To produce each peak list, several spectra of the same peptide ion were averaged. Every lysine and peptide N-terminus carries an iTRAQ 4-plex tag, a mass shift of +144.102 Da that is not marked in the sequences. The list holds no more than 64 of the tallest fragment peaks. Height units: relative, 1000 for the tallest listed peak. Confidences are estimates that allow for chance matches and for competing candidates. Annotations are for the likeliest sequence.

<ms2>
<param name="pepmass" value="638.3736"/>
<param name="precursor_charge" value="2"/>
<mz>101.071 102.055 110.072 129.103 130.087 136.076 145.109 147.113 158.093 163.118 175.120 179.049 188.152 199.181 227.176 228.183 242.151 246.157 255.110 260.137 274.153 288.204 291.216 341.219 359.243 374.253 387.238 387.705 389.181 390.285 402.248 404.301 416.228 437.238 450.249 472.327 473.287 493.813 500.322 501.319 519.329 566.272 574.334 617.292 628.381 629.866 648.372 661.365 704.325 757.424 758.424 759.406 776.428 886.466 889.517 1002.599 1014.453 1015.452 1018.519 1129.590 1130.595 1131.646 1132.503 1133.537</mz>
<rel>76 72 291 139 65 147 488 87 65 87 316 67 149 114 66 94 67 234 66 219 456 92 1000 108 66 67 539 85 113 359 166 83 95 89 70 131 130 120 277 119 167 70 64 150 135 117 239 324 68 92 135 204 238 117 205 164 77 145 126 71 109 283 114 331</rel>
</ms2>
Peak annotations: 291.216 (y1 +K); 390.285 (y2 +V); 519.329 (y3 +E); 648.372 (y4 +E); 776.428 (y5 +Q); 889.517 (y6 +I); 1002.599 (y7 +L); 274.153 (b1 +E); 387.238 (b2 +L); 500.322 (b3 +I); 628.381 (b4 +Q); 757.424 (b5 +E); 886.466 (b6 +E); 501.319 (y3-H2O); 758.424 (y5-H2O); 759.406 (y5-NH3); 246.157 (a1); 359.243 (a2); 472.327 (a3); 629.866 (precursor-NH3^2+); 199.181 (LI-CO internal); 227.176 (LI internal); 242.151 (IQ internal); 101.071 (imm. Q); 102.055 (imm. E); 145.109 (intact tag)
Interpretation: ELIQEEVK 99%
Formula: C51[13C]6H98N12[15N]2O18
Calculated monoisotopic mass: 1274.7326 Da
Bonds covered: 7 of 7
Order not shown by the fragments: none

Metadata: Biological source: Plasmodium falciparum. The fragmentation method was HCD.